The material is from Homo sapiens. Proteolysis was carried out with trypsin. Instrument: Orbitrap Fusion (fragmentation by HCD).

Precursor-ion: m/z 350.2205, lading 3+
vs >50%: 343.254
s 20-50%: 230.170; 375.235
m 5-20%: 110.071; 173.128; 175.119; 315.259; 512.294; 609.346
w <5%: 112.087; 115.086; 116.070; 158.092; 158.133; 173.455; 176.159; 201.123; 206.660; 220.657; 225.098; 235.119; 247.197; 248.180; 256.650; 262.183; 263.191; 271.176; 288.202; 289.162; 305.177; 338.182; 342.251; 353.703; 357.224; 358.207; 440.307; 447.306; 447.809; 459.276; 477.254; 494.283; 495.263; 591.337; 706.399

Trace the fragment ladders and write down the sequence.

Precursor record: m/z 350.2205 | charge 3+ | neutral mass 1047.640 Da.

y series from the C-terminal end, starting value H2O + H+ (19.018):
y1 175.119: +156.101 = R
y2 288.202: +113.083 = L/I
y3 375.235: +87.033 = S
y4 512.294: +137.059 = H
y5 609.346: +97.052 = P
y6 706.399: +97.053 = P
From the final y ion to the full peptide (MH+): 342.25 = L/I with the terminal +229.16

We read the b series from the N-terminus, starting from a proton (1.007):
b1 343.254: +342.247 = L/I with the terminal +229.16
b2 440.307: +97.053 = P

The peptide in the match is (+229.16)-IPPHSLR, at 1047.639 Da by calculation. Caveat: nothing in these steps tells L from I.

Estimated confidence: confident
Peak annotations:
ion	m/z
y1	175.119
y2	288.202
y3	375.235
y4	512.294
y4^2	256.650
y5	609.346
y5^2	305.177
y6	706.399
y6^2	353.703
b1	343.254
b2	440.307
y1-NH3	158.092
y2-NH3	271.176
y3-H2O	357.224
y3-NH3	358.207
y4-H2O	494.283
y4-NH3	495.263
y5-H2O	591.337
a1	315.259
SL-CO internal	173.128
SL internal	201.123
HS internal	225.098
PH internal	235.119
HSL internal	338.182
Imm-H	110.071
Imm-R-NH3	112.087
tag ion	230.170